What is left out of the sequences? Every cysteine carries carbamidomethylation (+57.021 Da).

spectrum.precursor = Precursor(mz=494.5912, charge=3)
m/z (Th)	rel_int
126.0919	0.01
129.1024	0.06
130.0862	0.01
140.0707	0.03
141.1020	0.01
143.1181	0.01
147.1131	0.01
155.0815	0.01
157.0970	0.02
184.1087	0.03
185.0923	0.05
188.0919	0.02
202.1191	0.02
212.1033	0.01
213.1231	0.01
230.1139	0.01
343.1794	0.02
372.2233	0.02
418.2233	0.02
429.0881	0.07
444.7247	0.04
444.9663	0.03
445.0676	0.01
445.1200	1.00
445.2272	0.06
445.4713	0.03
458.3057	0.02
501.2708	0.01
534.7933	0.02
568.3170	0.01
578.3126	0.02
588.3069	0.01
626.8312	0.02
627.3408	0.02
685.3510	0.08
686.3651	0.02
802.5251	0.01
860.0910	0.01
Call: QTPSGPTKPSEGPAK (0.90)
PTMs: none | Elemental formula: C63H104N18O23 | Monoisotopic mass: 1480.7522 Da | Intensity explained: 19% | Backbone bonds with an ion: 8 of 14 | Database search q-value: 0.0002 | Protein: Leiomodin-1 (LMOD1, P29536) | Location: 294-308 | Protein's organism: Homo sapiens | Precursor neutral mass: 1480.752 Da | Stretches of unproven order: Q1-T2, G5-K8, G12-A14
Peak identities:
mz,ion
685.3510,y7
129.1024,y1-H2O
372.2233,y4
626.8312,y13^2
578.3126,y12^2
534.7933,y11^2
202.1191,a2
343.1794,y7^2
418.2233,y13^3
212.1033,b2-H2O
588.3069,y6
230.1139,b2
147.1131,y1
130.0862,y1-NH3
501.2708,y5

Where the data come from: Sample: Homo sapiens. Cleaved with trypsin. Precursors were fragmented using HCD; instrument: LTQ.